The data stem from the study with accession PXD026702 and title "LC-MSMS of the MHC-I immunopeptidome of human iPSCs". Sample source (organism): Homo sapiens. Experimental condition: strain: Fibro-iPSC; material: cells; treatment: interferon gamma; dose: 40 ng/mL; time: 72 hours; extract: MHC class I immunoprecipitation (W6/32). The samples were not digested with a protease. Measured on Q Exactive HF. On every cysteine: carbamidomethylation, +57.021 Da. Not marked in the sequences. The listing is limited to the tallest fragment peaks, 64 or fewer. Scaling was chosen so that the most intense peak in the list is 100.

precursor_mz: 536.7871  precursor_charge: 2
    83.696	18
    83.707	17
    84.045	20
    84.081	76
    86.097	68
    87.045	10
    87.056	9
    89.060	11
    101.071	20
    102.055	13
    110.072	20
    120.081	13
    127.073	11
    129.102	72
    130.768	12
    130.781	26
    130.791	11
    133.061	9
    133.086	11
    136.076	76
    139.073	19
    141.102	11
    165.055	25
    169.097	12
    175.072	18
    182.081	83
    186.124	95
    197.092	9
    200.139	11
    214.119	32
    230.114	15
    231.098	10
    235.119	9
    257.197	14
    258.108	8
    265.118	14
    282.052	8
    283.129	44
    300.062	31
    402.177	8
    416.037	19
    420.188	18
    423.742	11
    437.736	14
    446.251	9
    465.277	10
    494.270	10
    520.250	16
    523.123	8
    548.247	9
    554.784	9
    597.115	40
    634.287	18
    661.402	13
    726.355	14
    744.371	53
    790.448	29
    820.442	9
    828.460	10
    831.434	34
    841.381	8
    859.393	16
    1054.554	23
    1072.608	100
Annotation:
m/z 182.081: y1 +Y
m/z 283.129: y2 +T
m/z 257.197: b2 +KK
m/z 661.402: b5 +YLQ
m/z 790.448: b6 +E
m/z 446.251: b7++ +T
m/z 265.118: y2-H2O
m/z 437.736: b7-NH3++
m/z 84.045: imm(E-H2O)
m/z 84.081: imm(K-NH3)
m/z 86.097: imm(L/I)
m/z 101.071: imm(Q)
m/z 102.055: imm(E)
m/z 136.076: imm(Y)
Call: KKYLQETY - 0.99
Modified residues: none | Molecular formula: C50H77N11O15 | Bond coverage: 4 of 7 | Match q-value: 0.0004 | Protein: Ubiquitin-conjugating enzyme E2 C (UBE2C, O00762) | Species: Homo sapiens | Order not shown by the fragments: Y3-Q5
Further peaks fit a co-eluting peptide: NVDPVQHTY/2 at m/z 536.76, with b2 214.119, y3 420.188, y4 548.247, y6 744.371, y7 859.393